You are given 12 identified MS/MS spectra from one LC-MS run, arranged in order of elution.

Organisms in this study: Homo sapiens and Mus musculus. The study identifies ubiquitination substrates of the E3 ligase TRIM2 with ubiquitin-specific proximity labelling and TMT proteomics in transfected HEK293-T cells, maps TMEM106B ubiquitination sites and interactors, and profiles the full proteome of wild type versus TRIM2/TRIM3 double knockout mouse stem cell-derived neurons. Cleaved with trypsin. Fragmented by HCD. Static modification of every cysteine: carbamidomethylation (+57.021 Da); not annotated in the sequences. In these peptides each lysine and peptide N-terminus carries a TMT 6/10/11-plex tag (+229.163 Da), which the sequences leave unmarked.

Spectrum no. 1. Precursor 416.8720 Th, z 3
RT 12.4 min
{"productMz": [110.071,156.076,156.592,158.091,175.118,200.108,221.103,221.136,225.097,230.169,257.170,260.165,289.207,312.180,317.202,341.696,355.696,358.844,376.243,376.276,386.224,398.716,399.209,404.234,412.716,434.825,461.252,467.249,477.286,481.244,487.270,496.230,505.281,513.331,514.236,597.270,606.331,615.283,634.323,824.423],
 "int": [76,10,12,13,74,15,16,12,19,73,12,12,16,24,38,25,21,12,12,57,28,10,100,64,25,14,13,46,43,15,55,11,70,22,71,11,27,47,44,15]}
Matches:
1. SSTETDSHR, probability 99%
Bond coverage: 8 of 8
Peaks accounted for: [(110.071, "immonium H"), (156.592, "y2(2+)"), (158.091, "y1-NH3"), (175.118, "y1"), (200.108, "y3(2+)"), (225.097, "int SH"), (230.169, "cleaved tag"), (289.207, "a1"), (312.180, "y2"), (317.202, "b1"), (376.243, "a2"), (386.224, "b2-H2O"), (399.209, "y3"), (404.234, "b2"), (477.286, "a3"), (487.270, "b3-H2O"), (496.230, "y4-H2O"), (505.281, "b3"), (514.236, "y4"), (597.270, "y5-H2O"), (606.331, "a4"), (615.283, "y5"), (634.323, "b4")]

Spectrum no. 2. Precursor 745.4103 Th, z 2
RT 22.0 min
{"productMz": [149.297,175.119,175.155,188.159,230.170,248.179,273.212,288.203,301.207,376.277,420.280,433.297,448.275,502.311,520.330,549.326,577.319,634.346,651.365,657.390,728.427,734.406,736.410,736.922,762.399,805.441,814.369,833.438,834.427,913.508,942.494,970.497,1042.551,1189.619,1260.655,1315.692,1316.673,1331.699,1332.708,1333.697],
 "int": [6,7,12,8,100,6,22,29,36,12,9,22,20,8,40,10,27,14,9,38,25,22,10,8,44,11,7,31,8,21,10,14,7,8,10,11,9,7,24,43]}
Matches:
1. AFEGQAHSGK, probability 99%
Bond coverage: 9 of 9
Peaks accounted for: [(230.170, "cleaved tag"), (273.212, "a1"), (301.207, "b1"), (376.277, "y1"), (420.280, "a2"), (433.297, "y2"), (448.275, "b2"), (520.330, "y3"), (549.326, "a3"), (577.319, "b3"), (634.346, "b4"), (657.390, "y4"), (728.427, "y5"), (734.406, "a5"), (736.410, "parent-H2O(2+)"), (762.399, "b5"), (805.441, "a6"), (833.438, "b6"), (913.508, "y7"), (970.497, "b7"), (1042.551, "y8"), (1189.619, "y9")]

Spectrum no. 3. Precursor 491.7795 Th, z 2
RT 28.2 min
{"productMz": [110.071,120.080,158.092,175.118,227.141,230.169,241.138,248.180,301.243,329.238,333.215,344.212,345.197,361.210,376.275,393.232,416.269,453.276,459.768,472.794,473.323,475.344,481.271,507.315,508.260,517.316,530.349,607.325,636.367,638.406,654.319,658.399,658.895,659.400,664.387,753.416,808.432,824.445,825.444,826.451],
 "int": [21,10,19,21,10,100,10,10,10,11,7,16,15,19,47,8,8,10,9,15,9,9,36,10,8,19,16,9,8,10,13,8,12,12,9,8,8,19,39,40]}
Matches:
1. VSTFSGR, probability 99%
Bond coverage: 5 of 6
Peaks accounted for: [(120.080, "immonium F"), (158.092, "y1-NH3"), (175.118, "y1"), (230.169, "cleaved tag"), (301.243, "a1"), (329.238, "b1"), (416.269, "b2"), (517.316, "b3"), (654.319, "y6"), (664.387, "b4"), (808.432, "b6")]

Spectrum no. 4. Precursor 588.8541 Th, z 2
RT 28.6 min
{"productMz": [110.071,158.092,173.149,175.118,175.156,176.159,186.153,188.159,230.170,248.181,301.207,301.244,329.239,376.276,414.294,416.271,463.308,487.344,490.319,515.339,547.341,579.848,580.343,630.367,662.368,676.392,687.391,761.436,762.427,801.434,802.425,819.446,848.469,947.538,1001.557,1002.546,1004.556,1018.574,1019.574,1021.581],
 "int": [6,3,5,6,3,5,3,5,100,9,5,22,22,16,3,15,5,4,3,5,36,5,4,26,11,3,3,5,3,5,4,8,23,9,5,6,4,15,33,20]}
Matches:
1. VSVDGNK, probability 99%
Bond coverage: 6 of 6
Peaks accounted for: [(230.170, "cleaved tag"), (301.244, "a1"), (329.239, "b1"), (376.276, "y1"), (416.271, "b2"), (487.344, "a3"), (490.319, "y2"), (515.339, "b3"), (547.341, "y3"), (579.848, "parent-H2O(2+)"), (580.343, "parent-NH3(2+)"), (630.367, "b4"), (662.368, "y4"), (687.391, "b5"), (761.436, "y5"), (801.434, "b6"), (848.469, "y6")]

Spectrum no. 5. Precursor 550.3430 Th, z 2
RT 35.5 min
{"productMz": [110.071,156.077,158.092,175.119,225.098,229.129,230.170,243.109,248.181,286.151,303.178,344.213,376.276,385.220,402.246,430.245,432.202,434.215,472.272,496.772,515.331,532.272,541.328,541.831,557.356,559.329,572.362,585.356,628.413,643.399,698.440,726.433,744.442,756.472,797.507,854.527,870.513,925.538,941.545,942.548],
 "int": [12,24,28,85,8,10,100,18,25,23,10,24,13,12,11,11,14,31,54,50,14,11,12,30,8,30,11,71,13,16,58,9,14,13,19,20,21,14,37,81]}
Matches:
1. NQLIVGAR, probability 99%
Bond coverage: 7 of 7
Peaks accounted for: [(158.092, "y1-NH3"), (175.119, "y1"), (229.129, "y2-NH3"), (230.170, "cleaved tag"), (286.151, "y3-NH3"), (303.178, "y3"), (344.213, "b1"), (385.220, "y4-NH3"), (402.246, "y4"), (472.272, "b2"), (515.331, "y5"), (541.831, "parent-NH3(2+)"), (557.356, "a3"), (585.356, "b3"), (628.413, "y6"), (698.440, "b4"), (756.472, "y7"), (797.507, "b5"), (854.527, "b6")]

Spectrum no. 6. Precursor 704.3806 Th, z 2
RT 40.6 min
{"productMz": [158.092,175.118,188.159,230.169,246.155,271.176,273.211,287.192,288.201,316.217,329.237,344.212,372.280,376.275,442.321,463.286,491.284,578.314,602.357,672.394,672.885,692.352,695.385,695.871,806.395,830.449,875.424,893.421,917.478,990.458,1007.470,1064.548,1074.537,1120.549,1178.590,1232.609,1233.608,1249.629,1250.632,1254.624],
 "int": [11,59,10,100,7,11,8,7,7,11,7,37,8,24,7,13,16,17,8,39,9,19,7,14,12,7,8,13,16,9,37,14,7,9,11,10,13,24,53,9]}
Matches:
1. NFSNNSNLIR, probability 99%
Bond coverage: 9 of 9
Peaks accounted for: [(158.092, "y1-NH3"), (175.118, "y1"), (230.169, "cleaved tag"), (271.176, "y2-NH3"), (288.201, "y2"), (316.217, "a1"), (344.212, "b1"), (463.286, "a2"), (491.284, "b2"), (578.314, "b3"), (602.357, "y5"), (692.352, "b4"), (695.385, "parent-H2O(2+)"), (695.871, "parent-NH3(2+)"), (806.395, "b5"), (830.449, "y7"), (875.424, "b6-H2O"), (893.421, "b6"), (917.478, "y8"), (990.458, "b7-NH3"), (1007.470, "b7"), (1064.548, "y9"), (1120.549, "b8")]

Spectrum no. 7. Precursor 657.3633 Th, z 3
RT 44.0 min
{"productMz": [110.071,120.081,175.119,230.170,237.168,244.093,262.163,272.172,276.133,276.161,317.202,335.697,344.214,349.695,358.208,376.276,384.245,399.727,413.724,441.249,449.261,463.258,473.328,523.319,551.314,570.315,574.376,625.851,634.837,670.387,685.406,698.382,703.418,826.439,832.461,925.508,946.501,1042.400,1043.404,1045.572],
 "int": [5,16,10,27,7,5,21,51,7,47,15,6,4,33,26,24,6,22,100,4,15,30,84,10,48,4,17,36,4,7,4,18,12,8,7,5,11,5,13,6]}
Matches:
1. SPHFQVVNEETPK, probability 99%
Bond coverage: 11 of 12
Peaks accounted for: [(110.071, "immonium H"), (120.081, "immonium F"), (230.170, "cleaved tag"), (237.168, "y2(2+)"), (244.093, "int NE"), (276.133, "int FQ"), (276.161, "b3(2+)"), (317.202, "b1"), (349.695, "b4(2+)"), (376.276, "y1"), (413.724, "b5(2+)"), (463.258, "b6(2+)"), (473.328, "y2"), (523.319, "a3"), (551.314, "b3"), (574.376, "y3"), (670.387, "a4"), (685.406, "y4-H2O"), (698.382, "b4"), (703.418, "y4"), (826.439, "b5"), (832.461, "y5"), (925.508, "b6"), (946.501, "y6"), (1045.572, "y7")]

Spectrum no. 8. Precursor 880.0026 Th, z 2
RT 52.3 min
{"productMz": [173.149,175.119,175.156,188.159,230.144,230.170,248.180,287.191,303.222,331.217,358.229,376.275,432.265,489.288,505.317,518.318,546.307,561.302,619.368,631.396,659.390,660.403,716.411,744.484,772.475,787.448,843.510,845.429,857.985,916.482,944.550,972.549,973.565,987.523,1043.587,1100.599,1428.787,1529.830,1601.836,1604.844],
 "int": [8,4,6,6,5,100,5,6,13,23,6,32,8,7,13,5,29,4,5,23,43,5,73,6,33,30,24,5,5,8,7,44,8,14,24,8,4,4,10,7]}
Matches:
1. TTGGLLAEAPNEK, probability 99%
Bond coverage: 11 of 12
Peaks accounted for: [(230.170, "cleaved tag"), (303.222, "a1"), (331.217, "b1"), (376.275, "y1"), (432.265, "b2"), (489.288, "b3"), (505.317, "y2"), (546.307, "b4"), (631.396, "a5"), (659.390, "b5"), (716.411, "y4"), (744.484, "a6"), (772.475, "b6"), (787.448, "y5"), (843.510, "b7"), (916.482, "y6"), (972.549, "b8"), (987.523, "y7"), (1043.587, "b9"), (1428.787, "y12")]

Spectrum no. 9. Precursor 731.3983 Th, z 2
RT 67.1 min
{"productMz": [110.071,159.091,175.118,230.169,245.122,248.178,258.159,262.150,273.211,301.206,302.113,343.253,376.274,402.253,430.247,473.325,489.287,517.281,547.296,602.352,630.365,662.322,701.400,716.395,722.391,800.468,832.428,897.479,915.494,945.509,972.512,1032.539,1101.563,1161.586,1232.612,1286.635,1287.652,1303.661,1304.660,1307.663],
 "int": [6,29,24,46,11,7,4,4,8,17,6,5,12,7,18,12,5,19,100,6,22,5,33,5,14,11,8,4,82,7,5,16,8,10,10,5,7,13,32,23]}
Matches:
1. AESLAVDWVSR, probability 99%
Bond coverage: 10 of 10
Peaks accounted for: [(159.091, "immonium W"), (175.118, "y1"), (230.169, "cleaved tag"), (245.122, "y2-NH3"), (262.150, "y2"), (273.211, "a1"), (301.206, "b1"), (302.113, "int DW"), (402.253, "a2"), (430.247, "b2"), (489.287, "a3"), (517.281, "b3"), (547.296, "y4"), (630.365, "b4"), (662.322, "y5"), (701.400, "b5"), (722.391, "parent-H2O(2+)"), (800.468, "b6"), (832.428, "y7"), (897.479, "b7-H2O"), (915.494, "b7"), (945.509, "y8"), (1032.539, "y9"), (1101.563, "b8"), (1161.586, "y10")]

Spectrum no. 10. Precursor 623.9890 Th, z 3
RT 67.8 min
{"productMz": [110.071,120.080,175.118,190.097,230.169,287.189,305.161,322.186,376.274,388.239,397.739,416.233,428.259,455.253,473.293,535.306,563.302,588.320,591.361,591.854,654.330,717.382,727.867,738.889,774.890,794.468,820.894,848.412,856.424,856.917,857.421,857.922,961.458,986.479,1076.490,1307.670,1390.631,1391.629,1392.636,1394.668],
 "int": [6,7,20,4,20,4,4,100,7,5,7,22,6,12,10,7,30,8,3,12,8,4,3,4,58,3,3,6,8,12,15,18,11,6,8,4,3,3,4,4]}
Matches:
1. GEFPWDDKDFR, probability 99%
Bond coverage: 8 of 10
Peaks accounted for: [(120.080, "immonium F"), (175.118, "y1"), (230.169, "cleaved tag"), (287.189, "b1"), (305.161, "y2-NH3"), (322.186, "y2"), (388.239, "a2"), (397.739, "y4(2+)"), (416.233, "b2"), (455.253, "y5(2+)"), (473.293, "int DK"), (535.306, "a3"), (563.302, "b3"), (588.320, "int DDK"), (654.330, "y8(2+)"), (717.382, "b8(2+)"), (727.867, "y9(2+)"), (774.890, "b9(2+)"), (794.468, "y4"), (848.412, "b10(2+)"), (961.458, "b6"), (986.479, "int PWDDKD"), (1076.490, "b7"), (1307.670, "y8")]

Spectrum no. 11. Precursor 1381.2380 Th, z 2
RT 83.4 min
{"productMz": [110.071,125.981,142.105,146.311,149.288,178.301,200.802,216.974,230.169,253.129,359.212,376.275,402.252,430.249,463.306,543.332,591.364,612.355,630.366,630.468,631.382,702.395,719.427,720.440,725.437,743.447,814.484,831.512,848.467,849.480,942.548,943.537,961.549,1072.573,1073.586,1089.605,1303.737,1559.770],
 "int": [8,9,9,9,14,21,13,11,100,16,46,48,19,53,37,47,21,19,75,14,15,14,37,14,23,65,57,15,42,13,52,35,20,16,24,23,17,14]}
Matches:
1. EALSLAQMQEQTLQLEQQSK, probability 99%
Bond coverage: 16 of 19
Peaks accounted for: [(230.169, "cleaved tag"), (359.212, "b1"), (376.275, "y1"), (402.252, "a2"), (430.249, "b2"), (463.306, "y2"), (543.332, "b3"), (591.364, "y3"), (612.355, "b4-H2O"), (630.366, "b4"), (702.395, "y4-NH3"), (719.427, "y4"), (725.437, "b5-H2O"), (743.447, "b5"), (814.484, "b6"), (848.467, "y5"), (942.548, "b7"), (943.537, "y6-H2O"), (961.549, "y6"), (1072.573, "y7-NH3"), (1073.586, "b8"), (1089.605, "y7"), (1303.737, "y9")]

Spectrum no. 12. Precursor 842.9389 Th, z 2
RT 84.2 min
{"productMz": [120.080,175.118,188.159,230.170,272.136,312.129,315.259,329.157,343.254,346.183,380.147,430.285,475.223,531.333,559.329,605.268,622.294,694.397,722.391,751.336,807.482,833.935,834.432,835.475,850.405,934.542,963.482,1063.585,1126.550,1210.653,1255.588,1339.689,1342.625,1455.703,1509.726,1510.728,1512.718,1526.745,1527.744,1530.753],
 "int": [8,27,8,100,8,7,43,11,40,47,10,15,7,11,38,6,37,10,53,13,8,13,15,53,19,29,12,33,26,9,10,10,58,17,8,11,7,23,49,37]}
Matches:
1. ISEYIVEFEGNR, probability 99%
Bond coverage: 10 of 11
Peaks accounted for: [(120.080, "immonium F"), (175.118, "y1"), (230.170, "cleaved tag"), (272.136, "y2-NH3"), (315.259, "a1"), (329.157, "y3-NH3"), (343.254, "b1"), (346.183, "y3"), (380.147, "int SEY"), (430.285, "b2"), (475.223, "y4"), (531.333, "a3"), (559.329, "b3"), (605.268, "y5-NH3"), (622.294, "y5"), (694.397, "a4"), (722.391, "b4"), (751.336, "y6"), (807.482, "a5"), (833.935, "parent-H2O(2+)"), (834.432, "parent-NH3(2+)"), (835.475, "b5"), (850.405, "y7"), (934.542, "b6"), (963.482, "y8"), (1063.585, "b7"), (1126.550, "y9"), (1210.653, "b8"), (1255.588, "y10"), (1339.689, "b9"), (1342.625, "y11")]